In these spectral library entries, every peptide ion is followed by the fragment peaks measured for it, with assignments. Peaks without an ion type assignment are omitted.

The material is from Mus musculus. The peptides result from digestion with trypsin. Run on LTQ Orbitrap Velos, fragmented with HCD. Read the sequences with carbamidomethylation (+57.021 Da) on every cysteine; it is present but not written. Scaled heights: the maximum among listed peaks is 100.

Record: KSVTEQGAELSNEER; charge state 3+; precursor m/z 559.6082
158.092 12 y1-NH3
175.120 56 y1
304.160 38 y2
433.197 13 y3
545.296 14 b5
547.247 28 y4
634.280 100 y5
730.366 22 b7
747.361 49 y6
801.400 12 b8
876.391 18 y7
930.443 16 b9
Probability: 99%

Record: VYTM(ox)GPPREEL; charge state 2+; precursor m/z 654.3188
136.075 88 imm(Y)
235.144 65 a2
263.139 21 b2
346.177 9 b3-H2O
364.190 9 b3
546.293 8 y4
643.335 19 y5
740.389 41 y6
797.414 100 y7
880.447 21 y8-CH4SO
944.445 9 y8
981.501 33 y9-CH4SO
1045.487 9 y9
Probability: 99%